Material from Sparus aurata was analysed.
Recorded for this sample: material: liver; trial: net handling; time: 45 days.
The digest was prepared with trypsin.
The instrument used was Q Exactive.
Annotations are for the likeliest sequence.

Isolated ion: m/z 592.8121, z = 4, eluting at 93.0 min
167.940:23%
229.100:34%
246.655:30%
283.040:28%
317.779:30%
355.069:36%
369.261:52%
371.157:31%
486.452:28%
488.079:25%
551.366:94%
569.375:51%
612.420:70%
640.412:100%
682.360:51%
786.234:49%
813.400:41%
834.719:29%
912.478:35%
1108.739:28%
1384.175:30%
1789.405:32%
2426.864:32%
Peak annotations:
682.360: y6+
813.400: y7+ +M
369.261: b3+ +RVI
569.375: b5+ +IS
640.412: b6+ +A
551.366: b5-H2O+
612.420: a6+
229.100: int(PM)
371.157: int(PSAD)
Possible sequences:
* RVIISAPSADAPMFVMGVNHQK (confidence 0.90)
Mods: none
Elemental formula: C104H170N30O29S2
Calculated monoisotopic mass: 2367.2191 Da
Precursor mass error: +0.1 ppm
Bonds covered: 5 of 21
Protein: Glyceraldehyde-3-phosphate dehydrogenase (GAPDH, A0A671WJL7)
Location: 162-183
Protein's organism: Sparus aurata
Order not shown by the fragments: R1-I3, I4-S5, P7-V15, G17-K22